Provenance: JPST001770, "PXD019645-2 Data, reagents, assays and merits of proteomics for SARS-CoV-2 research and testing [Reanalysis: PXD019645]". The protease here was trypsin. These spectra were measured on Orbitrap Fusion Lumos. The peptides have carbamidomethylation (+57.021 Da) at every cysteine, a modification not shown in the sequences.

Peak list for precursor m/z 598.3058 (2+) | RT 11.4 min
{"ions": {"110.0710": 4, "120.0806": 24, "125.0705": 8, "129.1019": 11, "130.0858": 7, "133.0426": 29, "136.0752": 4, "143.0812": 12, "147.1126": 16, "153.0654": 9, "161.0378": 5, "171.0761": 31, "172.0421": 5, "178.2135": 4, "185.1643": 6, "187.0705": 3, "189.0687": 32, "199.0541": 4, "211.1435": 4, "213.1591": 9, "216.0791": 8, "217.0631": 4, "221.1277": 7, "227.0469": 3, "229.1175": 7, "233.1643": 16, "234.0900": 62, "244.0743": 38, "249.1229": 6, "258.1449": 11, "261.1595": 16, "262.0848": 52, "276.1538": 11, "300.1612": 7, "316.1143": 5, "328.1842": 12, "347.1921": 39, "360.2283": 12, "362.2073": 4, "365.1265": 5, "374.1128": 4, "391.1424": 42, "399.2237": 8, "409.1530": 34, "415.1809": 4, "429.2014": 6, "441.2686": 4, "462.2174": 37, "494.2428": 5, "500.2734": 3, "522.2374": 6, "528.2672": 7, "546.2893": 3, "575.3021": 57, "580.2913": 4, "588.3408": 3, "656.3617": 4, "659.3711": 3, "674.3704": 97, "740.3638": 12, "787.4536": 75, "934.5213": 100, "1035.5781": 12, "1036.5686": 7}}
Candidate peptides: {"CTFIVLDAEK": "99%"}
PTMs: only the fixed ones; Molecular formula: C53H86N12O17S; Precursor error: +1.3 ppm; Intensity explained: 81%; Bond coverage: 9 of 9; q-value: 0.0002; Precursor neutral mass: 1194.597 Da; Stretches of unproven order: none
Marked peaks:
147.1126 → y1
276.1538 → y2
347.1921 → y3
462.2174 → y4
575.3021 → y5
674.3704 → y6
787.4536 → y7
934.5213 → y8
1035.5781 → y9
262.0848 → b2
409.1530 → b3
522.2374 → b4
129.1019 → y1-H2O
130.0858 → y1-NH3
258.1449 → y2-H2O
656.3617 → y6-H2O
244.0743 → b2-H2O
391.1424 → b3-H2O
133.0426 → a1
234.0900 → a2
494.2428 → a4
185.1643 → int IV-CO
187.0705 → int DA
213.1591 → int IV
221.1277 → int TF-CO
229.1175 → int LD
233.1643 → int FI-CO
249.1229 → int TF
261.1595 → int FI
316.1143 → int DAE
328.1842 → int VLD
360.2283 → int FIV
362.2073 → int TFI
399.2237 → int VLDA
441.2686 → int IVLD
120.0806 → immonium F